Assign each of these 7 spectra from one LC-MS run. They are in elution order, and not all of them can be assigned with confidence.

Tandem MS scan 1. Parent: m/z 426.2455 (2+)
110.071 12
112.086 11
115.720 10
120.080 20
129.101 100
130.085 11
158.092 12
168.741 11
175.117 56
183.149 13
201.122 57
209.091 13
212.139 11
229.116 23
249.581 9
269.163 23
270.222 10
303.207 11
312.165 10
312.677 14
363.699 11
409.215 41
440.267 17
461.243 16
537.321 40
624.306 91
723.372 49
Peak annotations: none
Hits: no peptide assigned

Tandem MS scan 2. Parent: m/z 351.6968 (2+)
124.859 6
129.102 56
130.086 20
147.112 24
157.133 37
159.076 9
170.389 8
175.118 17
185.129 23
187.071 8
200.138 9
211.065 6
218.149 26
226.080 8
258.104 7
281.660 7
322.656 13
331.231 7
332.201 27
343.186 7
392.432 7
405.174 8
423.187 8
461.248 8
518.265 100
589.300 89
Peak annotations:
mz,ion
518.265,y5
589.300,y6
157.133,a2
185.129,b2
175.118,y1
159.076,int(AS)
343.186,parent-NH3²⁺
Hits:
1. IAQASGR | less likely, 35%
2. another sequence or form | more likely than not, 65%

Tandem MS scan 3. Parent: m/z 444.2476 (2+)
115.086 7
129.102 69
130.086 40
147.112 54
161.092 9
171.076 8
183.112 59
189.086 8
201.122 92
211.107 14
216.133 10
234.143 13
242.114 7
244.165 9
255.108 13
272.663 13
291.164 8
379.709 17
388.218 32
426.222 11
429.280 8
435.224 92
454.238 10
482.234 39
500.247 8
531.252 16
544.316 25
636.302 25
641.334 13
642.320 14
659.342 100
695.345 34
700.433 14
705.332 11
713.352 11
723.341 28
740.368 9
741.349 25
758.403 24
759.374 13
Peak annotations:
mz,ion
129.102,y1-H2O
147.112,y1
130.086,y1-NH3
544.316,y5
272.663,y5²⁺
216.133,b2
244.165,y2
429.280,y4
Hits:
1. KSQDKGPK | more likely than not, 70%
2. another sequence or form | less likely, 30%
Further peaks fit a co-eluting peptide: EVDRPGSK, 2+, precursor 444.23. Ions: y2 234.143, y3 291.164, y4 388.218, b4 500.247, y6 659.342, b7 741.349

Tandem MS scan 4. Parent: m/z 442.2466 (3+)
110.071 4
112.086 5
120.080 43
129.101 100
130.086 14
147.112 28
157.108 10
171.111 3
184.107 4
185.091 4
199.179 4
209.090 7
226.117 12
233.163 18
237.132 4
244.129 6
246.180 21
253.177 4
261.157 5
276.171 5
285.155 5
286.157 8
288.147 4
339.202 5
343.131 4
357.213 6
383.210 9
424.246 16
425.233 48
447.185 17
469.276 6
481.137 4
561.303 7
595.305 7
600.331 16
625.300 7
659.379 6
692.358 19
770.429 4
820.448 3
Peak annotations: none
Hits: none found

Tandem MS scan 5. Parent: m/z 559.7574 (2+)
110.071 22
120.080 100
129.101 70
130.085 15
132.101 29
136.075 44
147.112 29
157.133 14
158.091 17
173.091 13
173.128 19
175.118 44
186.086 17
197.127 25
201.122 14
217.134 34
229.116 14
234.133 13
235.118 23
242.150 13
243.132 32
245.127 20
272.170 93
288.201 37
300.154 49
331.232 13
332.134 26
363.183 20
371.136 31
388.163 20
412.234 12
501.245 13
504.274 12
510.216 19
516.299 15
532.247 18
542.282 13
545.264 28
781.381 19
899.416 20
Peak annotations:
mz,ion
300.154,y3-NH3
243.132,y2-NH3
371.136,b3-NH3
132.101,y1
388.163,b3
242.150,y2-H2O
501.245,b4
Hits:
1. QMQLEDGGQL | more likely than not, 65%
2. another sequence or form | less likely, 35%

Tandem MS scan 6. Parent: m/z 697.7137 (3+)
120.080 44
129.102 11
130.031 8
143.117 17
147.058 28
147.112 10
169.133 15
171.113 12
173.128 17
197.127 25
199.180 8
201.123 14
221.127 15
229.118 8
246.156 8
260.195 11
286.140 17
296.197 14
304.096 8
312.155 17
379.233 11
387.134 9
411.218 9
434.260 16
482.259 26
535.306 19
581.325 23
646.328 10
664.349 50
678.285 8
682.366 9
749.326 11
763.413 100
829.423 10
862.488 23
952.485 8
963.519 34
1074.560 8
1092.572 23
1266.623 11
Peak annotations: none
Hits: none found

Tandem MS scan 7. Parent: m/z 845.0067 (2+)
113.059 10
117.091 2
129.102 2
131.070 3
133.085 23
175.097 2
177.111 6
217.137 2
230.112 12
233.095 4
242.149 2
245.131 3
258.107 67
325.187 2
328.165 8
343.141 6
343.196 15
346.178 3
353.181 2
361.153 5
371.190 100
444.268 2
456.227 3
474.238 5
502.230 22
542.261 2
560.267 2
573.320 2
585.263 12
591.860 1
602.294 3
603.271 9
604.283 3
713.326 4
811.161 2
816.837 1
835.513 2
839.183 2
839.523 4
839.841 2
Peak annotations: none
Hits: not identified

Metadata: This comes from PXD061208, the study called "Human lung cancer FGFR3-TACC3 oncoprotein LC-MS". Sample source (organism): Homo sapiens. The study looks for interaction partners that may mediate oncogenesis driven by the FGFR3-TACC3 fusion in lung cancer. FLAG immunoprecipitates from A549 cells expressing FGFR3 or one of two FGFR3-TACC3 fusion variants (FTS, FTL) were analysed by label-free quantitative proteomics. Experimental condition: strain: A549; material: cell lysate immunoprecipitate; extract: anti-FLAG immunoprecipitation. The digesting enzyme was trypsin. How were the spectra acquired? On Orbitrap Exploris 480, using HCD.